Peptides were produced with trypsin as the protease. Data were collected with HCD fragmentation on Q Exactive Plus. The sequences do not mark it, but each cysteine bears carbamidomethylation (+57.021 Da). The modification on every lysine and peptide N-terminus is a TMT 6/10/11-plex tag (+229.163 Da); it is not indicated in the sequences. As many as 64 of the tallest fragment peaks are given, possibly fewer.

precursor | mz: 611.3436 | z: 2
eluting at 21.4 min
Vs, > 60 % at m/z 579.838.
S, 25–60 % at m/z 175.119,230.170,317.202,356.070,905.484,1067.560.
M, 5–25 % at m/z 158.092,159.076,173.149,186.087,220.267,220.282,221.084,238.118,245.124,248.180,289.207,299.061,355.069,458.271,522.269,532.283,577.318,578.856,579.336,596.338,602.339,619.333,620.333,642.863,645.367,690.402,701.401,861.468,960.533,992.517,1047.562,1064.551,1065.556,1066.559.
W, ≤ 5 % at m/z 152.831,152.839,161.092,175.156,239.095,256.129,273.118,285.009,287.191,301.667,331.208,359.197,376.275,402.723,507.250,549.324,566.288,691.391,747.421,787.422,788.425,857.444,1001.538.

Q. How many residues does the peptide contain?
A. The peptide is 10 residues long.

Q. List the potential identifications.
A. SPYLGGGVSR (near certain)

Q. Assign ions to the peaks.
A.
158.092,y1-NH3
175.119,y1
230.170,tag ion
245.124,y2-NH3
289.207,a1
317.202,b1
532.283,y6
549.324,a3
577.318,b3
602.339,prec-H2O++
645.367,y7
690.402,b4
747.421,b5
861.468,b7
905.484,y9
960.533,b8
1047.562,b9

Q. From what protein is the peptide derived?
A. CoB--CoM heterodisulfide reductase iron-sulfur subunit A family protein (E8L03_01880, A0ABX6NAY8), residues 196 to 205 (not unique: other genes encoding it, 1).

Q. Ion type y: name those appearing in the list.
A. y1, y6, y7 and y9.

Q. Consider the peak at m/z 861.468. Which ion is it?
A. m/z 861.468 represents b7, namely the first 7 residues (SPYLGGG), charge 1+.